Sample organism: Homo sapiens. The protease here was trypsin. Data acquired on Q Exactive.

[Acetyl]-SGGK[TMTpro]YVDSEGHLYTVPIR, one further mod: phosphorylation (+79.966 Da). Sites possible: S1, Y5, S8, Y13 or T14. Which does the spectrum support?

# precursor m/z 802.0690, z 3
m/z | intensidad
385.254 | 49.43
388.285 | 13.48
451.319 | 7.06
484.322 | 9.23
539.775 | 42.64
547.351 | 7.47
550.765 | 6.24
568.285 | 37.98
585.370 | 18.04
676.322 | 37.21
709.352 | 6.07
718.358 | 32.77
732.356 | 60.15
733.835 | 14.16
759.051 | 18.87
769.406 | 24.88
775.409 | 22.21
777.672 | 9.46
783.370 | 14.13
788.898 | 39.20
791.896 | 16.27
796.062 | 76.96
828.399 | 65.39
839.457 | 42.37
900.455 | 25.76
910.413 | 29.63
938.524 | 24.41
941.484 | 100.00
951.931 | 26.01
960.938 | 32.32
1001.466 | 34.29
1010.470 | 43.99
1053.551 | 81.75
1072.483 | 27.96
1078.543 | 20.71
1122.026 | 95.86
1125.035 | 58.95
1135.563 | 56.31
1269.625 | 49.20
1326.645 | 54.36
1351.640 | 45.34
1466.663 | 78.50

The site is Y13, that is, [Acetyl]-SGGK[TMTpro]YVDSEGHLY[Phospho]TVPIR. Fits Y13, not T14: y5 at 585.370 and b13^2 at 910.413. Checked against b11^2 at 732.356, y6 at 828.399 and y7 at 941.484: Y13 fits, no fit for S8. On the basis of y7 at 941.484, b7 at 1053.551 and y12 at 1466.663, the site that fits is Y13, not Y5.

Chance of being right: 0.99
Identified fragments: 941.48 y7; 1053.55 b7; 1466.66 y12; 796.06 parent-H2O^3; 828.40 y6; 732.36 b11^2; 1135.56 y9; 1326.65 b10; 385.25 y3; 1269.63 b9; 1351.64 y11; 1010.47 b15^2; 539.78 y8^2; 839.46 b5; 788.90 b12^2; 568.29 y9^2; 676.32 y11^2; 1001.47 b15-H2O^2; 960.94 b14^2; 910.41 b13^2; 951.93 b14-H2O^2; 769.41 parent-H3PO4^3; 938.52 b6; 1078.54 y8; 759.05 y17^3; 585.37 y5; 733.84 y12^2; 783.37 y13^2; 484.32 y4; 547.35 internal GGK[TMTpro]